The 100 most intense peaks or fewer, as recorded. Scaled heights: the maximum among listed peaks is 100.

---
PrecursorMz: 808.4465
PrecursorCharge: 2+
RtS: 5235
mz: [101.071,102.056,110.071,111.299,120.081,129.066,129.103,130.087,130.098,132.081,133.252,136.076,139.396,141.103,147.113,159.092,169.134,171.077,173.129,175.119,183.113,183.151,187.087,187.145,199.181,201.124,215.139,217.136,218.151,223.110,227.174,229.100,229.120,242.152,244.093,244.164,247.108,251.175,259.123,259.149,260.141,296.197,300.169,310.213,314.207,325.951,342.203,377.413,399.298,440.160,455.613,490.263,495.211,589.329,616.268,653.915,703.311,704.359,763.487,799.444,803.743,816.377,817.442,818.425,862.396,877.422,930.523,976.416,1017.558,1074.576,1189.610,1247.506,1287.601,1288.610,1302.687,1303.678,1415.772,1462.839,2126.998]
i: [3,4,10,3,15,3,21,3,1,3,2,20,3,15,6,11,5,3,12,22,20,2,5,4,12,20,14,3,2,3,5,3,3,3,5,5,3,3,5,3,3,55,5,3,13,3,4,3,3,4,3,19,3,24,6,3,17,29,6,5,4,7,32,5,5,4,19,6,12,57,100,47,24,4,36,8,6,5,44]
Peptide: VTLLDGSLLDVSIDR, 99%
Formula: C70H122N18O25
Cleavages seen: 11 of 14
Matched peaks: 173.129 a2+ | 175.119 y1+ | 183.113 b2-H2O+ | 187.145 int. TL-CO | 199.181 int. LL-CO | 201.124 b2+ | 215.139 int. TL | 227.174 int. LL | 229.120 int. LD | 296.197 b3-H2O+ | 314.207 b3+ | 342.203 int. LLD | 490.263 y4+ | 589.329 y5+ | 704.359 y6+ | 817.442 y7+ | 930.523 y8+ | 1017.558 y9+ | 1074.576 y10+ | 1189.610 y11+ | 1302.687 y12+ | 1415.772 y13+

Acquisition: The biological material was derived from Drosophila melanogaster. Conditions of this sample: strain: w1118; material: sperm from seminal vesicles; time: 7 days old; medium: cornmeal medium. Digestion enzyme: trypsin. Source instrument: Q Exactive.